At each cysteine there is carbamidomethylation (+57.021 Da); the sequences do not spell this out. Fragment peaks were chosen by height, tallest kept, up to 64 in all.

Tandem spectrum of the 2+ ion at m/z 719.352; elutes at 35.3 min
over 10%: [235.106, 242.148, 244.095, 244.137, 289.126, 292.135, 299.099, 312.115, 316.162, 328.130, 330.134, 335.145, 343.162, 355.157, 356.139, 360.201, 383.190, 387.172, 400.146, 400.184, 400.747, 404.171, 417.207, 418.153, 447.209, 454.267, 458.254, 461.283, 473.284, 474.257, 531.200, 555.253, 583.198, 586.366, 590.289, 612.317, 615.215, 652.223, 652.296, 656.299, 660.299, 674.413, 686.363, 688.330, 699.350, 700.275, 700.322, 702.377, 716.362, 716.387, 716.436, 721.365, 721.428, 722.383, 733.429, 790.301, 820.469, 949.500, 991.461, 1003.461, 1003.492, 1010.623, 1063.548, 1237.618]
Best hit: AESSNESFIIGQR (confidence 99%)
PTMs: none
Elemental formula: C60H96N18O23
Theoretical neutral mass: 1436.6896 Da
Explained intensity: 28%
Cleavages seen: 8 of 12
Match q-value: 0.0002
Measured neutral mass: 1436.689 Da
Fragment matches:
360.20 → y3
418.15 → int ESSN
473.28 → y4
586.37 → y5
733.43 → y6
820.47 → y7
949.50 → y8
1063.55 → y9
1237.62 → y11

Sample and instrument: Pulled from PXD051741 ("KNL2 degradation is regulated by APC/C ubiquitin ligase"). In terms of species, the sample is from Arabidopsis thaliana. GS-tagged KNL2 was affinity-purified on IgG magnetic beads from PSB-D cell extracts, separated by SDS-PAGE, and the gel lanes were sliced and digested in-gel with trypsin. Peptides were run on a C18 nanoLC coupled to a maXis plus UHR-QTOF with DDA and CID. Experimental condition: extract: IgG bead affinity purification, in-gel tryptic digest. Protease used: trypsin. Acquisition was done on maXis.